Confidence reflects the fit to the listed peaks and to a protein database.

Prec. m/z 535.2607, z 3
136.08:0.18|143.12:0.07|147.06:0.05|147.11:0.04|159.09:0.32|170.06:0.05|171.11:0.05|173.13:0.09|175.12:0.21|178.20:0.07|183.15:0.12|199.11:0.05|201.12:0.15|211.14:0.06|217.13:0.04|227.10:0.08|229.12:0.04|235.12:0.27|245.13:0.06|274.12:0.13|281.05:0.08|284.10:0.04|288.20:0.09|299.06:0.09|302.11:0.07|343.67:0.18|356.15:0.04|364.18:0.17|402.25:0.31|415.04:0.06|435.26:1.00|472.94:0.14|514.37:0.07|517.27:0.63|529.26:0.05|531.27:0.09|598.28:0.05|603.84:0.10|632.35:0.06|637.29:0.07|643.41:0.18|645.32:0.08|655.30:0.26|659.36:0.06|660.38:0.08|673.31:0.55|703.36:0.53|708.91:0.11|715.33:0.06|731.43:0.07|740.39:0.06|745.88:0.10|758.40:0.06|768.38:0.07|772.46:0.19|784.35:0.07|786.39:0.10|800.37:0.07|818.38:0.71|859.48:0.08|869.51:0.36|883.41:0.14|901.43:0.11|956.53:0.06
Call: HPFFSGIDWDNIR (99%)
Formula: C75H102N20O20
Precursor error: +1.5 ppm
Explained intensity: 57%
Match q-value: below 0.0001
Protein: Serine/threonine-protein kinase MRCK alpha (CDC42BPA, Q5VT25)
Order not shown by the fragments: H1-P2, S5-G6
Marked peaks:
175.12,y1
288.20,y2
402.25,y3
517.27,y4
703.36,y5
818.38,y6
235.12,b2
529.26,b4
673.31,b6
786.39,b7
901.43,b8
715.33,b12 2+
343.67,y5-NH3 2+
800.37,y6-H2O
364.18,b3-H2O
598.28,b5-H2O
655.30,b6-H2O
768.38,b7-H2O
883.41,b8-H2O
758.40,a7
143.12,int. GI-CO
171.11,int. GI
201.12,int. ID-CO
217.13,int. PF-CO
229.12,int. ID
245.13,int. PF
274.12,int. DW-CO
302.11,int. DW
159.09,immonium W

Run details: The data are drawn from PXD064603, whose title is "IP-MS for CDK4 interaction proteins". Taxon: Homo sapiens. Sample conditions: strain: HEK-293T; material: cells; genotype: Flag-CDK4 overexpression; treatment: anti-Flag immunoprecipitation; time: 48 h after transfection; extract: Flag M2-agarose pull-down, SDS-PAGE. Digestion of the proteins employed trypsin. Acquisition: HCD on Orbitrap Fusion Lumos.